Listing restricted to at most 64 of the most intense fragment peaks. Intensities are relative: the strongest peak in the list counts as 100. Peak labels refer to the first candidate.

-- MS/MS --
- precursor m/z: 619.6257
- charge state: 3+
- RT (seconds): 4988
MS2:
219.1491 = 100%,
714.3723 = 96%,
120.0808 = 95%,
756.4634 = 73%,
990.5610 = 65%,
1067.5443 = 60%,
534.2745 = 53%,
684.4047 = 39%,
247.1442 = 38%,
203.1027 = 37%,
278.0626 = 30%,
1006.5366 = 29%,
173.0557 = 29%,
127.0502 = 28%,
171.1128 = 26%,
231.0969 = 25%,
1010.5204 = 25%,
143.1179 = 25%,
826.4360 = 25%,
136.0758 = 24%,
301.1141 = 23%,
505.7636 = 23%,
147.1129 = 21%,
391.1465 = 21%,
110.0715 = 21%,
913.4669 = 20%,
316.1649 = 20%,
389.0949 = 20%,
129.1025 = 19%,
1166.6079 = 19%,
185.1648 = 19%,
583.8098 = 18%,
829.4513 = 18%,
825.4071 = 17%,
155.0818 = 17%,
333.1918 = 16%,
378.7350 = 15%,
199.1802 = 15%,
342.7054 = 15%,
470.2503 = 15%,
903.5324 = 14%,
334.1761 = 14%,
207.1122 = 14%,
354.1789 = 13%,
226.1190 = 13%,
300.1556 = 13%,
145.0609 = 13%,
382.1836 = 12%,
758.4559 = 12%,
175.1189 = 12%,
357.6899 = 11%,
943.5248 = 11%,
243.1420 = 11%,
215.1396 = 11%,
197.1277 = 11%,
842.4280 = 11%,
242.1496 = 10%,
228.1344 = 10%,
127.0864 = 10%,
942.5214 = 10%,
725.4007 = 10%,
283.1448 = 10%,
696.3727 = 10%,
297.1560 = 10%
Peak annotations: {"110.0715": "imm. H", "120.0808": "imm. F", "129.1025": "y1-H2O", "145.0609": "a2", "147.1129": "y1", "173.0557": "b2", "226.1190": "GPA internal", "297.1560": "PAQ internal", "301.1141": "b3", "316.1649": "y2-NH3", "333.1918": "y2", "354.1789": "GPAQ internal", "357.6899": "y5++", "391.1465": "C[+45.9877]QL internal", "470.2503": "y3", "505.7636": "y8++", "534.2745": "y9++", "583.8098": "y10++", "714.3723": "y5", "825.4071": "y6-NH3", "842.4280": "y6", "913.4669": "y7", "1010.5204": "y8", "1067.5443": "y9", "1166.6079": "y10"}
Top hit: GDQC[+45.9877]QLVGPAQPFHWK
Assignment confidence: 99%
Chemical formula: C83H121N23O22S2 | Monoisotopic mass: 1855.8498 Da | Precursor mass error: +2.9 ppm | Matched intensity: 43% | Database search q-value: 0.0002 | Neutral mass: 1855.855 Da | Residues the ladder does not order: G1-D2, C4-L6, P12-F13

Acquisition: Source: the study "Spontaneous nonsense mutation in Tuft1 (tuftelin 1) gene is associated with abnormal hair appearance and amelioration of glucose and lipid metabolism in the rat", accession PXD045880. Organism: Rattus norvegicus. Recorded for this sample: strain: BXH6 recombinant inbred; material: liver; genotype: Tuft1 nonsense mutant. Digestion protease: trypsin. Acquisition details: instrument Orbitrap Exploris 480, fragmentation HCD.